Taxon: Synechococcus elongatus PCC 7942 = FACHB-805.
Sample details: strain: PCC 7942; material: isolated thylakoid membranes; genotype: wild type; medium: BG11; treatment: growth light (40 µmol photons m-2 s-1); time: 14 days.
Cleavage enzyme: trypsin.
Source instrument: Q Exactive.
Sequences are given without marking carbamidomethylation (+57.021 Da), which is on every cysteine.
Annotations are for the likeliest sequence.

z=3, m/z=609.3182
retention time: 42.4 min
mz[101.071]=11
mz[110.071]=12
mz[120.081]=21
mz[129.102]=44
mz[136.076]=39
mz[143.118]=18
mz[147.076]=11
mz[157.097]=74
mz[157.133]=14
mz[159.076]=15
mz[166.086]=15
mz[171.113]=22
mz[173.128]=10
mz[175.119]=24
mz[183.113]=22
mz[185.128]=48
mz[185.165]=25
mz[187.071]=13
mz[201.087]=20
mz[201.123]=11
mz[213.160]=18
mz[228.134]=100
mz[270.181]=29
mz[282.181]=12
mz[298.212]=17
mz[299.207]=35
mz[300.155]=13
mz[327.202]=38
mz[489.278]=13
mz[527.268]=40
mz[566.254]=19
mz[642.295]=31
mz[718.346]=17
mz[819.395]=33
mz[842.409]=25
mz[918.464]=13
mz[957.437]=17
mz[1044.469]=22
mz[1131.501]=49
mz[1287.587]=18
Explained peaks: b3+ 228.134, b2+ 157.097, y10+ 1131.501, a2+ 129.102, y4+ 527.268, b4+ 327.202, a4+ 299.207, y5+ 642.295, AVV internal 270.181, VL-CO internal 185.165, y7+ 842.409, y1+ 175.119, SI-H2O internal 183.113, AV internal 171.113, y9+ 1044.469, y10++ 566.254, VL internal 213.160, AV-CO internal 143.118, y12+ 1287.587, y8+ 957.437, imm H 110.071, imm Q 101.071, SI internal 201.123, SI-CO internal 173.128
Likeliest peptide: VGAVVLGVSSDSIDSHQR 0.99
Elemental formula: C76H128N24O28 | Matched intensity: 69% | Bonds covered: 11 of 17 | Source protein: thioredoxin-dependent peroxiredoxin (Synpcc7942_1942, Q31LU7) | Taxon: Synechococcus elongatus